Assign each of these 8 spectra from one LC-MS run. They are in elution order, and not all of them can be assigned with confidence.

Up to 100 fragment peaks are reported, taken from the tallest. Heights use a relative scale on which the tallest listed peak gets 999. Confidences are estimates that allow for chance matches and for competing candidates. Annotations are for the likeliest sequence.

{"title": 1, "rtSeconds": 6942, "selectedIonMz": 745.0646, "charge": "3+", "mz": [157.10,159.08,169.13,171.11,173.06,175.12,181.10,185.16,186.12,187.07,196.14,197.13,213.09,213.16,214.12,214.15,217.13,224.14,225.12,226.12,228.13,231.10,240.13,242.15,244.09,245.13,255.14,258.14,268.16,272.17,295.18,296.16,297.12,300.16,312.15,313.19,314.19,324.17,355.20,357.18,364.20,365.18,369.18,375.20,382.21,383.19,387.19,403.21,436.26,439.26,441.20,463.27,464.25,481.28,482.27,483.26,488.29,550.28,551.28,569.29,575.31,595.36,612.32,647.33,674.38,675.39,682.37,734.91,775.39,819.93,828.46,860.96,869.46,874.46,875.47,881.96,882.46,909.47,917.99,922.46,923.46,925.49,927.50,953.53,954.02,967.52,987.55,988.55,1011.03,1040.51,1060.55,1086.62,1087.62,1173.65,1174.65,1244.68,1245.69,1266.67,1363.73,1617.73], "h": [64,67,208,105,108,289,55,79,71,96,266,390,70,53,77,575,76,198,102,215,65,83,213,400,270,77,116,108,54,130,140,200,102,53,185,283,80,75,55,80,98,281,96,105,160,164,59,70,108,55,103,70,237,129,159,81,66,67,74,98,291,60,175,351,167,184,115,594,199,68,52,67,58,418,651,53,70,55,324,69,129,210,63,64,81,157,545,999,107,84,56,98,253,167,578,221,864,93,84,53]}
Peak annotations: {"y1+": 175.12, "y8+": 925.49, "y9+": 1040.51, "y11+": 1266.67, "y12+": 1363.73, "y12++": 682.37, "y16++": 881.96, "b2+": 173.06, "b3+": 244.09, "b4+": 357.18, "b12-H2O+": 1174.65, "y16++ isotope": 882.46}
Proposed sequence: DGALLVDGQPLIDPSKFAGYR via the M+1 peak 0.75

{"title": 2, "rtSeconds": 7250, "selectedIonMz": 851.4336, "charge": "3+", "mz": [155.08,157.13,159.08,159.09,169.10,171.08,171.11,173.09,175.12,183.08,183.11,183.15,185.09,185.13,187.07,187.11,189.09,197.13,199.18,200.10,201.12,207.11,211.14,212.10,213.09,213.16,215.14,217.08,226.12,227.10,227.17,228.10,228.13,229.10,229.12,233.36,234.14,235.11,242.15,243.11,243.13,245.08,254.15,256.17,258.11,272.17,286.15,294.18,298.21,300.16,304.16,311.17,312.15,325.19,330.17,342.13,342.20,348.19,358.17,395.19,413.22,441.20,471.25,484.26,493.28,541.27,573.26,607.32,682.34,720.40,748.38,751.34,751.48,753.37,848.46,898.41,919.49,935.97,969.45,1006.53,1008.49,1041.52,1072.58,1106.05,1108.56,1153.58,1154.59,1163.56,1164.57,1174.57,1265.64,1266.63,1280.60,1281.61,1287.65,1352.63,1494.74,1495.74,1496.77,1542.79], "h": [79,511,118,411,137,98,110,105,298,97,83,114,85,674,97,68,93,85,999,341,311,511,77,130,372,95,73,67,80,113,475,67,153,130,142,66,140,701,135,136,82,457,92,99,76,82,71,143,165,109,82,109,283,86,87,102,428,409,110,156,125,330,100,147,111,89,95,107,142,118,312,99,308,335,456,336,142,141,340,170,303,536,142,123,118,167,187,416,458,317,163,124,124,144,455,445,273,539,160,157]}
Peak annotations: {"y2+": 294.18, "y3++": 183.11, "y5+": 493.28, "y6+": 607.32, "y6++": 304.16, "y7+": 720.40, "y9+": 848.46, "y10+": 919.49, "y11+": 1006.53, "y14+": 1265.64, "y22++": 1041.52, "y23++": 1106.05, "y24++": 1163.56, "b2+": 227.17, "b3+": 342.20, "b4+": 471.25, "b11+": 1174.57, "b12+": 1287.65, "y3-NH3+": 348.19, "a2+": 199.18, "internal AGA": 200.10, "internal VAA": 242.15, "internal NGA": 243.11, "internal AAI": 256.17, "internal EVA": 300.16, "internal DEP": 342.13}
Proposed sequence: LLDEPDVEVAAITGTSAGALNGAAFK and a sodium ion in place of a proton (+21.982 Da), position not fixed by the fragments 0.90
Organism: Ruegeria pomeroyi

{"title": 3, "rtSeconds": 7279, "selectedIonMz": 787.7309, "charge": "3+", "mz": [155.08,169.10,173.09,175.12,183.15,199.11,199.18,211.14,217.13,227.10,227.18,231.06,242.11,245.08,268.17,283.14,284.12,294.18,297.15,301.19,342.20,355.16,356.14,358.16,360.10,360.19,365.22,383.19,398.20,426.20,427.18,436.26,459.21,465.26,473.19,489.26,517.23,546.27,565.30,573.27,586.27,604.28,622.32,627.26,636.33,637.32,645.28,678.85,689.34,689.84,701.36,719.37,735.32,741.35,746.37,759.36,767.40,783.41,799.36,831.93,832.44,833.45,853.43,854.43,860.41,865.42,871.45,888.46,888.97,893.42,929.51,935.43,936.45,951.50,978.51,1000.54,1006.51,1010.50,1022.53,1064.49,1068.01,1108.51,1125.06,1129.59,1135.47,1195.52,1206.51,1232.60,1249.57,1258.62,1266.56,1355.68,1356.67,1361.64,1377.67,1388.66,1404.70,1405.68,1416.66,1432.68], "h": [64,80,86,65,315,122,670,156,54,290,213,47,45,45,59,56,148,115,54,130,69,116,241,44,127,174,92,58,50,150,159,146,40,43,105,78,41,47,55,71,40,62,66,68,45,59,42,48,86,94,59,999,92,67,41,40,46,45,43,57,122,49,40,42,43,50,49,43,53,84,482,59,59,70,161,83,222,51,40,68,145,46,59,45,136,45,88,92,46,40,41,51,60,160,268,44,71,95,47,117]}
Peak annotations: {"y2+": 294.18, "y3+": 365.22, "y4+": 436.26, "y5+": 565.30, "y6+": 622.32, "y7+": 719.37, "y7++": 360.19, "y9+": 929.51, "y9++": 465.26, "y10+": 1000.54, "y11+": 1129.59, "y13+": 1377.67, "y13++": 689.34, "y16++": 831.93, "y17++": 888.46, "y19++": 1010.50, "y20++": 1068.01, "b2+": 227.18, "b3+": 342.20, "b5+": 586.27, "b8+": 871.45, "b11+": 1232.60, "b12+": 1361.64, "b13+": 1432.68, "y7-H2O+": 701.36, "b8-H2O+": 853.43, "a2+": 199.18, "a13+": 1404.70, "internal PG": 155.08, "internal AP": 169.10, "internal TA": 173.09, "internal LP-CO": 183.15, "internal LP": 211.14, "internal DD": 231.06, "internal DE": 245.08, "internal LPG": 268.17, "internal PGE": 284.12, "internal PGEA": 355.16, "internal DEL": 358.16, "internal DDE": 360.10, "internal PGEAA": 426.20, "internal DELT": 459.21, "internal LDDE": 473.19, "internal PGEAAF": 573.27, "y13++ isotope": 689.84, "b8-H2O+ isotope": 854.43}
Proposed sequence: LLDDELTALPEEAPLPGEAAFK with a sodium ion in place of a proton (+21.982 Da); the site is not settled 0.90
Organism: Ruegeria pomeroyi

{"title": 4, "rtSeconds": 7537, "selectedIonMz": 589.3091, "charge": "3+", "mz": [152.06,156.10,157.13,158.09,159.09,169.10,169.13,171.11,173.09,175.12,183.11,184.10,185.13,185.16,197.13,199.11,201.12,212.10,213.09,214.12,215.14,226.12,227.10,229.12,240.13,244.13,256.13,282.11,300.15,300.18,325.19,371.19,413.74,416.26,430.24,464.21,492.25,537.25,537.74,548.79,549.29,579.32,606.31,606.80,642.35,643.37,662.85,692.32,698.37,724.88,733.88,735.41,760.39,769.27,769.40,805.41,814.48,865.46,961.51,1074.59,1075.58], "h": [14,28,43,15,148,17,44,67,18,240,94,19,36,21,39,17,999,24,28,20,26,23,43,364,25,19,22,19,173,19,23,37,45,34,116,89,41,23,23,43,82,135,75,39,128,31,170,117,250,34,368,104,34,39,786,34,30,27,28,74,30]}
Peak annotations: {"y1+": 175.12, "y3+": 416.26, "y4+": 579.32, "y6+": 735.41, "y8+": 961.51, "y9+": 1074.59, "y10++": 606.31, "y11++": 662.85, "y12++": 698.37, "y13++": 733.88, "y14++": 769.40, "b2+": 229.12, "b3+": 300.15, "b4+": 371.19, "b7+": 692.32, "b8+": 805.41, "y1-NH3+": 158.09, "y13-H2O++": 724.88, "y14-H2O++": 760.39, "a2+": 201.12, "internal LA-CO": 157.13, "internal LA": 185.13, "internal PE-CO": 199.11, "internal AAA": 214.12, "internal PE": 227.10}
Proposed sequence: DLAAALDLPEGVYQLR with a sodium ion in place of a proton (+21.982 Da); the site is not settled 0.90
Organism: Ruegeria pomeroyi

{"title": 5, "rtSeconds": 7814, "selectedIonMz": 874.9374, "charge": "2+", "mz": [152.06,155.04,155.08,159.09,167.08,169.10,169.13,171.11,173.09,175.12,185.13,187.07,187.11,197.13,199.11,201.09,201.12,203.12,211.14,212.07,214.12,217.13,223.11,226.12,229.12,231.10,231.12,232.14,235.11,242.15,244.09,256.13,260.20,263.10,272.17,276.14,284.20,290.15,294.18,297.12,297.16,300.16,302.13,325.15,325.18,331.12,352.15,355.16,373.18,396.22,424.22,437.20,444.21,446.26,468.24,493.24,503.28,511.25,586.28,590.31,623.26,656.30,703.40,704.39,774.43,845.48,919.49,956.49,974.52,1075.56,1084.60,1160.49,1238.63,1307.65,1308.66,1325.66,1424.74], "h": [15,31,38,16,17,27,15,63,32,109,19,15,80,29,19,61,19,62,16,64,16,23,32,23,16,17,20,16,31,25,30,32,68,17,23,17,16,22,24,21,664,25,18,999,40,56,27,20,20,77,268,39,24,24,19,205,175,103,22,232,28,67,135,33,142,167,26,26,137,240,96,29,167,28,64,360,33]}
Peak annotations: {"y2+": 260.20, "y4+": 446.26, "y5+": 503.28, "y6+": 590.31, "y7+": 703.40, "y8+": 774.43, "y9+": 845.48, "y10+": 974.52, "y11+": 1075.56, "y12+": 1238.63, "y13+": 1325.66, "y14+": 1424.74, "b2+": 155.04, "b3+": 212.07, "b4+": 325.15, "b5+": 424.22, "b6+": 511.25, "y13-H2O+": 1307.65, "b6-H2O+": 493.24, "b7-H2O+": 656.30, "a4+": 297.16, "a5+": 396.22, "internal VS-H2O": 169.10, "internal GI": 171.11, "internal EA-CO": 173.09, "internal AL": 185.13, "internal GE": 187.07, "internal VS": 187.11, "internal EA": 201.09, "internal LS": 201.12, "internal TE": 231.10, "internal GGE": 244.09, "internal GEI": 300.16, "internal TEA": 302.13, "internal SGGE": 331.12, "internal SYT": 352.15}
Proposed sequence: GN[Ammonia-loss]GIVSYTEAALSGGEIK 0.70

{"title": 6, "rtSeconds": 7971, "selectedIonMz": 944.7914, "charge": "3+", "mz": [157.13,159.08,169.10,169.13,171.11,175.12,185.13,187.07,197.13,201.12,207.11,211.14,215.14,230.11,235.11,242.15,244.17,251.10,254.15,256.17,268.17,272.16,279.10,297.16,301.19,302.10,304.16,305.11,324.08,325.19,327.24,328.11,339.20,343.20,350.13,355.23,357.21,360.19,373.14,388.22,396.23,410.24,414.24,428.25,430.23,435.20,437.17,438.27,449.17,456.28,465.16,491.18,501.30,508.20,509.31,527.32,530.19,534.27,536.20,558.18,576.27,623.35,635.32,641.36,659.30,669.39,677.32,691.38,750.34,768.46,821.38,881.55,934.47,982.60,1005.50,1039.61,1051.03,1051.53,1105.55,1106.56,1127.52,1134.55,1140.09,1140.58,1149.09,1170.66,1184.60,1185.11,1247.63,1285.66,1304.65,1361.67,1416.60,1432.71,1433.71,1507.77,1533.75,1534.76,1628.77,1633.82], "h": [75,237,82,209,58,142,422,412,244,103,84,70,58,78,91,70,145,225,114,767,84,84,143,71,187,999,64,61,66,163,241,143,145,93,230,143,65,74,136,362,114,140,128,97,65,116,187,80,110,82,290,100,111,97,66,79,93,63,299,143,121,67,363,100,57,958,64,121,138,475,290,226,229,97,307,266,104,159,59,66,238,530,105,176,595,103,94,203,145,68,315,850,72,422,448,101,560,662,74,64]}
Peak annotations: {"y2+": 244.17, "y3+": 301.19, "y4+": 388.22, "y5+": 501.30, "y7+": 669.39, "y8+": 768.46, "y9+": 881.55, "y10+": 982.60, "y11+": 1039.61, "y12+": 1170.66, "y15+": 1507.77, "y20++": 1051.03, "y22++": 1149.09, "y23++": 1184.60, "b2+": 187.07, "b3+": 302.10, "b4+": 465.16, "b5+": 536.20, "y5-H2O++": 242.15, "y22-H2O++": 1140.09, "y22-NH3++": 1140.58, "a2+": 159.08, "a4+": 437.17, "a5+": 508.20, "internal GTI-H2O": 254.15, "internal APV": 268.17, "internal GTI": 272.16, "internal ADY": 350.13, "internal PVY": 360.19, "internal PVYTD": 576.27, "internal PVYTDT": 677.32, "y20++ isotope": 1051.53, "y23++ isotope": 1185.11}
Proposed sequence: DADYAPVYTDTLSLDMGTIVPAISGPK and a sodium ion in place of a proton (+21.982 Da), position not fixed by the fragments 0.90
Organism: Ruegeria pomeroyi

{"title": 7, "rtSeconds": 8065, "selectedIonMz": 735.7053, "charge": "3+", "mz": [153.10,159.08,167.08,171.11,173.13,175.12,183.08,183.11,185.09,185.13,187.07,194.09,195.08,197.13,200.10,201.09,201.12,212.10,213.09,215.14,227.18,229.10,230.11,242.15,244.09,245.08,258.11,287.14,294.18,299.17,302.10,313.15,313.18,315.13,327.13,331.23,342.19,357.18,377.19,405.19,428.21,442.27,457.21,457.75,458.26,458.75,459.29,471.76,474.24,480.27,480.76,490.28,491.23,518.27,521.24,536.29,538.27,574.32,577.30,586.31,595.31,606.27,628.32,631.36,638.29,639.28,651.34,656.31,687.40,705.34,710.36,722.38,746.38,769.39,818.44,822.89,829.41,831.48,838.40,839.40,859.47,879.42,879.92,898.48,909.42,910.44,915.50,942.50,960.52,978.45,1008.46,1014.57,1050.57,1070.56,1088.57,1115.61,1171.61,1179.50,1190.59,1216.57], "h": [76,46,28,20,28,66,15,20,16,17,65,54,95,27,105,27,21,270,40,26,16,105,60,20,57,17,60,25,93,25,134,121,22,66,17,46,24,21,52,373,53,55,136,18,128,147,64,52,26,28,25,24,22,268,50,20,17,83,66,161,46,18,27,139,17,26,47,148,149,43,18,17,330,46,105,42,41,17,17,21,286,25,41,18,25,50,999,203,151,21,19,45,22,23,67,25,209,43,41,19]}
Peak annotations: {"y1+": 175.12, "y4+": 491.23, "y5+": 606.27, "y6+": 705.34, "y8+": 978.45, "y10+": 1190.59, "b2+": 200.10, "b3+": 299.17, "y3-H2O+": 342.19, "b2-NH3+": 183.08}
Proposed sequence: AQVAAGTVDTVLVC[Carbamidomethyl]LVDMQGR via the M+2 peak 0.45

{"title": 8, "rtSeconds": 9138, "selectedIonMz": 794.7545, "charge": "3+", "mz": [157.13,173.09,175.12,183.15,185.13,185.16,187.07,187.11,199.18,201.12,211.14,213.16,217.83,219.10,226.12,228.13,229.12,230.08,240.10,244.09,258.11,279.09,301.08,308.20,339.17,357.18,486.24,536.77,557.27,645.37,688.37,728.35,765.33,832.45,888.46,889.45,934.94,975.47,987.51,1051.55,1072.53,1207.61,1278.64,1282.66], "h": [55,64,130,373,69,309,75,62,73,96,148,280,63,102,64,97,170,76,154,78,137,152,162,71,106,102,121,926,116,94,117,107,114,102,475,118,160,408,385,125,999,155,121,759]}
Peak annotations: {"y2+": 219.10, "y7+": 765.33, "y9+": 975.47, "y10+": 1072.53, "y12+": 1282.66, "b2+": 258.11, "b3+": 357.18, "b6+": 688.37, "b9+": 987.51, "b2-H2O+": 240.10, "b3-H2O+": 339.17, "b4-H2O+": 486.24, "b5-H2O+": 557.27, "internal AL-CO": 157.13, "internal LP-CO": 183.15, "internal AL": 185.13, "internal DA": 187.07, "internal LD-CO": 201.12, "internal LP": 211.14, "internal QV": 228.13, "internal LD": 229.12, "internal PLP": 308.20}
Proposed sequence: EQVFALLDALPLPPLPALNEAE, carrying a sodium ion in place of a proton (+21.982 Da) at an undetermined site 0.40

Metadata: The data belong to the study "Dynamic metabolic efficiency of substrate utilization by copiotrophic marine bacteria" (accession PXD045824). Species in the dataset: Alteromonas macleodii and Ruegeria pomeroyi DSS-3. The sample: strain: DSS-3; material: cells; medium: acetate. The protein sample was treated with trypsin for digestion. Instrument | Orbitrap Fusion.